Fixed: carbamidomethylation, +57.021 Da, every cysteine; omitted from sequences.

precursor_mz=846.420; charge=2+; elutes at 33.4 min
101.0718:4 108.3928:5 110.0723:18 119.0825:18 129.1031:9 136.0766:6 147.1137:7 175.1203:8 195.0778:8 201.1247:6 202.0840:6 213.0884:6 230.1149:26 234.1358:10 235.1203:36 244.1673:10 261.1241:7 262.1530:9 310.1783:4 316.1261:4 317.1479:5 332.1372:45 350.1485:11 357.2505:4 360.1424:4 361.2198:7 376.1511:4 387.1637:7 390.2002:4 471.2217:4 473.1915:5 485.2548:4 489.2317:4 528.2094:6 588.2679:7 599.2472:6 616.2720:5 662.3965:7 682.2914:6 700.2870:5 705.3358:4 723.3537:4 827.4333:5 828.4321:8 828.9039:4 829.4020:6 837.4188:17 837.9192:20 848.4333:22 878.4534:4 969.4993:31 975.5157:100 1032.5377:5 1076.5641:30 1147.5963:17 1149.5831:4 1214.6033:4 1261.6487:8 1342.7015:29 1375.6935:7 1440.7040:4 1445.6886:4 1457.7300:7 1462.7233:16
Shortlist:
#1 TQSNNATPSETTVVSR, 99%
Modifications: none | Calculated monoisotopic mass: 1690.8122 Da | Matched intensity: 46% | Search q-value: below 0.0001 | Protein match: RNA cytidine acetyltransferase (NAT10, Q5A6P2) | Residues: 432-447 | Observed mass: 1690.825 Da | Residues whose order the peaks leave open: T1-Q2, P8-V13
Labelled peaks: 101.0718: Imm-Q; 175.1203: y1; 201.1247: int(TV); 202.0840: int(SN); 213.0884: b2-NH3; 230.1149: b2; 262.1530: y2; 316.1261: int(SNN); 317.1479: b3; 361.2198: y3; 387.1637: int(SNNA); 528.2094: b5-NH3; 599.2472: b6-NH3; 616.2720: b6; 700.2870: b7-NH3; 723.3537: y14-NH3++; 837.4188: p-H2O++; 837.9192: p-H2O++ iso1; 975.5157: y9; 1076.5641: y10; 1147.5963: y11; 1261.6487: y12; 1375.6935: y13; 1445.6886: y14-NH3; 1462.7233: y14
Looks chimeric with: HPDPYIPPCRPGGTK, 2+, precursor 846.42. Ions: 147.1137: y1; 235.1203: b2; 350.1485: b3; 969.4993: y9; 1342.7015: y12; 1457.7300: y13

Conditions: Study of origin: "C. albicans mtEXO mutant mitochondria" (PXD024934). Origin (species): Candida albicans. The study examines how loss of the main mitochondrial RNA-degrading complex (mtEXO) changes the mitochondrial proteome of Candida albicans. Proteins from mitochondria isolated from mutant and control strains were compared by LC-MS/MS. Recorded for this sample: material: isolated mitochondria; extract: FASP trypsin digest. Enzyme: trypsin. Tandem mass spectra were obtained on LTQ Orbitrap Elite by means of HCD fragmentation.